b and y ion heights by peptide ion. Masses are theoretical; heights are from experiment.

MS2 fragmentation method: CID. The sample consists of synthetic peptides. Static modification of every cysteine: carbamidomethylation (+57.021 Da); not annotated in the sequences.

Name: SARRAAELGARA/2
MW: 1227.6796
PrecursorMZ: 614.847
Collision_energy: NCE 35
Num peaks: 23
246.156 1 y2
308.674 1 y6^2
315.178 4 b3
317.193 1 y3
344.193 1 y7^2
371.701 1 b7^2
374.215 1 y4
428.243 2 b8^2
456.754 1 b9^2
457.762 5 y9^2
471.279 2 b4
487.299 12 y5
492.273 1 b10^2
535.812 3 y10^2
542.316 2 b5
570.323 100 b11^2
687.378 3 y7
742.395 9 b7
758.416 5 y8
855.480 1 b8
912.501 1 b9
914.517 5 y9
983.538 2 b10

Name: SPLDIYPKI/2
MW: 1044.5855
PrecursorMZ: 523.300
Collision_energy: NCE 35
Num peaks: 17
185.092 17 b2
260.197 45 y2
298.176 23 b3
317.202 1 y5^2
357.250 100 y3
413.203 67 b4
431.258 22 y7^2
457.753 38 b8^2
479.784 96 y8^2
526.287 7 b5
633.397 56 y5
689.350 66 b6
748.424 90 y6
786.403 14 b7
861.508 54 y7
914.498 19 b8
958.561 1 y8

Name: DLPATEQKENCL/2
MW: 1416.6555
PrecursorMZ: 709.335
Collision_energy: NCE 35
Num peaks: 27
229.118 1 b2
292.133 2 y2
326.171 1 b3
397.208 1 b4
406.175 1 y3
442.230 1 b8^2
498.256 2 b5
506.751 1 b9^2
511.235 1 y8^2
535.218 1 y4
546.753 1 y9^2
563.772 1 b10^2
595.280 100 y10^2
627.298 2 b6
643.788 16 b11^2
651.822 3 y11^2
663.313 4 y5
755.357 2 b7
791.372 4 y6
883.452 1 b8
920.414 4 y7
1012.495 3 b9
1021.462 5 y8
1092.499 1 y9
1126.537 5 b10
1189.552 2 y10
1286.568 1 b11

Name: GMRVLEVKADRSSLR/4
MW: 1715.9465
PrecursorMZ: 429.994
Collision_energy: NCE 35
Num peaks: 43
173.089 1 b3^2
175.119 1 y1
188.121 1 y3^2
189.069 1 b2
222.623 1 b4^2
245.137 1 y6^3
279.165 1 b5^2
288.203 1 y2
305.181 1 b8^3
309.688 10 y5^2
311.514 5 y8^3
343.686 1 b6^2
344.537 100 y9^3
345.170 100 b3
367.201 3 y6^2
367.202 3 b10^3
375.235 1 y3
387.551 1 y10^3
402.720 68 y7^2
419.236 1 b11^3
444.239 3 b4
448.247 1 b12^3
458.268 5 y12^3
462.267 2 y4
466.767 49 y8^2
477.258 1 b13^3
492.787 1 b9^2
510.302 4 y13^3
514.952 1 b14^3
516.301 13 y9^2
550.300 4 b10^2
553.982 2 y14^3
557.323 4 b5
580.823 10 y10^2
618.368 1 y5
628.351 1 b11^2
637.365 1 y11^2
686.365 35 b6
715.383 1 b13^2
771.925 1 b14^2
785.434 5 b7
804.432 1 y7
913.529 1 b8

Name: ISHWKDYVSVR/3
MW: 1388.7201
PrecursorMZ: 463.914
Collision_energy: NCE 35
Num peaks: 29
175.119 6 y1
181.113 1 y3^2
201.123 7 b2
230.648 3 y4^2
262.634 1 b4^2
274.187 5 y2
312.179 4 y5^2
326.682 7 b5^2
338.182 11 b3
361.219 78 y3
369.693 1 y6^2
384.195 21 b6^2
433.740 9 y7^2
460.288 7 y4
515.261 43 b8^2
524.262 6 b4
526.780 69 y8^2
558.777 2 b9^2
595.309 65 y9^2
608.311 2 b10^2
623.351 27 y5
638.825 100 y10^2
652.357 8 b5
738.378 18 y6
767.383 5 b6
866.473 5 y7
930.447 2 b7
1029.515 1 b8
1052.552 3 y8

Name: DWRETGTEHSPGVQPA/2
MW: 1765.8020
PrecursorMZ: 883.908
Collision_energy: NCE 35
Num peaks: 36
302.114 1 b2
315.166 3 y3
414.235 4 y4
458.215 2 b3
461.225 1 y9^2
471.256 1 y5
488.212 1 b8^2
540.259 2 y11^2
556.741 2 b9^2
568.309 21 y6
587.257 3 b4
600.257 3 b10^2
655.305 8 y13^2
655.341 8 y7
677.295 2 b12^2
688.305 3 b5
726.829 16 b13^2
733.355 25 y14^2
790.858 100 b14^2
792.400 11 y8
826.395 57 y15^2
839.384 26 b15^2
846.374 5 b7
921.442 3 y9
975.417 10 b8
1022.490 1 y10
1079.512 3 y11
1112.476 21 b9
1180.559 3 y12
1199.508 30 b10
1296.560 1 b11
1309.602 4 y13
1353.582 23 b12
1452.650 11 b13
1465.703 1 y14
1580.709 4 b14

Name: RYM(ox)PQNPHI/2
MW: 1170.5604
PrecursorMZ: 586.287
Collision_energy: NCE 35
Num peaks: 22
240.632 1 y4^2
269.161 11 y2
282.634 1 b4^2
320.172 1 b2
346.663 1 b5^2
353.188 1 y6^2
366.214 32 y3
403.684 6 b6^2
452.211 2 b7^2
467.207 22 b3
480.257 4 y4
508.237 3 y8^2
520.740 100 b8^2
564.260 11 b4
608.315 1 y5
692.318 10 b5
705.368 12 y6
806.361 66 b6
852.403 1 y7
903.414 4 b7
1015.467 1 y8
1040.473 1 b8